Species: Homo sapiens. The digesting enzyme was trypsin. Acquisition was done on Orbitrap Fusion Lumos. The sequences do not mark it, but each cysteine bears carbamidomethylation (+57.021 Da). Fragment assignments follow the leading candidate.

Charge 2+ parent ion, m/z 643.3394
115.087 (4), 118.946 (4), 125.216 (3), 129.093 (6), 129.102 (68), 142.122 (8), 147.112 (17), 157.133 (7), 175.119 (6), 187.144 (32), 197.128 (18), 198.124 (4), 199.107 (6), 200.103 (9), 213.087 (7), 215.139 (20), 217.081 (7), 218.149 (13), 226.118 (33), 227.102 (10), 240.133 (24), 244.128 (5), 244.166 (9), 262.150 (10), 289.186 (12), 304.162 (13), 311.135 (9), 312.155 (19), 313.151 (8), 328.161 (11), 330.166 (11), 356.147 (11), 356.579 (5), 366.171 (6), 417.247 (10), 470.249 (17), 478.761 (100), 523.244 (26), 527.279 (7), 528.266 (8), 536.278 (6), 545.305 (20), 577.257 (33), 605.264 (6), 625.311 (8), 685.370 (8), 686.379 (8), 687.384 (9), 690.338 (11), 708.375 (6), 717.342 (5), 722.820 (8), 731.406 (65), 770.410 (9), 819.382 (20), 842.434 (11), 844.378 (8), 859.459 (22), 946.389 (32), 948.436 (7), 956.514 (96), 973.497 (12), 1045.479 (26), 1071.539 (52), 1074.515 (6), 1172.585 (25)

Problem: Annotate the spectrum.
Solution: y1+ = 147.112 | y2+ = 218.149 | y3+ = 289.186 | y4+ = 417.247 | y5+ = 545.305 | y7+ = 731.406 | y8+ = 859.459 | y9+ = 956.514 | y9++ = 478.761 | y10+ = 1071.539 | y10++ = 536.278 | y11+ = 1172.585 | b2+ = 215.139 | b3+ = 330.166 | y1-H2O+ = 129.102 | y8-NH3+ = 842.434 | y9-NH3++ = 470.249 | b2-H2O+ = 197.128 | b3-H2O+ = 312.155 | a2+ = 187.144 | int. PQ-CO = 198.124 | int. QA = 200.103 | int. DP = 213.087 | int. TD = 217.081 | int. PQ = 226.118 | int. PQS = 313.151 | int. QQA = 328.161

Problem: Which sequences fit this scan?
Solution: ITDPQSVQQAAK - near certain

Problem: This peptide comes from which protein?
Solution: Retinol dehydrogenase 5 (RDH5, Q92781), residues 83 to 94.

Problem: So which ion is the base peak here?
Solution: m/z 478.761 is identified as y9++, representing the last 9 residues (PQSVQQAAK), charge 2+.